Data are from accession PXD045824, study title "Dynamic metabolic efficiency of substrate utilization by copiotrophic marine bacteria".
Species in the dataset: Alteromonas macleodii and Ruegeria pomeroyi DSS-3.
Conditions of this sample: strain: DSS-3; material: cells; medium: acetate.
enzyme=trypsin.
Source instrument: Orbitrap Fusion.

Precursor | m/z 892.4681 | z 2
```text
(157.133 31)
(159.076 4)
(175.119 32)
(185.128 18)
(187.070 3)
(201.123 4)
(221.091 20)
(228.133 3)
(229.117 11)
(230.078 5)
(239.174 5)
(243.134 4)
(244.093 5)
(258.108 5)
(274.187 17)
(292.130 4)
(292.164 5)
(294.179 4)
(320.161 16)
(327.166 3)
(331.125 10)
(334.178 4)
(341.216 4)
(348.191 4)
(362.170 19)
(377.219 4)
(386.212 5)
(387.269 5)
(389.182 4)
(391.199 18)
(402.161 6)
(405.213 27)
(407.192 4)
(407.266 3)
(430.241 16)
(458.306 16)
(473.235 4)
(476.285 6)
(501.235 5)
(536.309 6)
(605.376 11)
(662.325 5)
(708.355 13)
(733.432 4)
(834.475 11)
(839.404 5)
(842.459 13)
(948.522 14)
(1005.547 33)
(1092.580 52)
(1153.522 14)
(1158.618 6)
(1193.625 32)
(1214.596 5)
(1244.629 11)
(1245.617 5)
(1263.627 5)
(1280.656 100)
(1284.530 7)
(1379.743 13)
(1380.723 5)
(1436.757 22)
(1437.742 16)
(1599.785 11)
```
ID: AIYGVSTSGNTQFAIVR
Conf.: 99%
Modified residues: none | Molecular formula: C79H126N22O25 | Mass error: -2.7 ppm | Share of listed intensity explained: 61% | Taxon: Ruegeria pomeroyi
Identified fragments: 175.119 is y1+ | 274.187 is y2+ | 387.269 is y3+ | 458.306 is y4+ | 605.376 is y5+ | 733.432 is y6+ | 834.475 is y7+ | 948.522 is y8+ | 1005.547 is y9+ | 1092.580 is y10+ | 1193.625 is y11+ | 1280.656 is y12+ | 1436.757 is y14+ | 185.128 is b2+ | 348.191 is b3+ | 405.213 is b4+ | 1263.627 is y12-NH3+ | 157.133 is a2+ | 377.219 is a4+ | 221.091 is int YG | 320.161 is int YGV | 334.178 is int IYG | 407.192 is int YGVS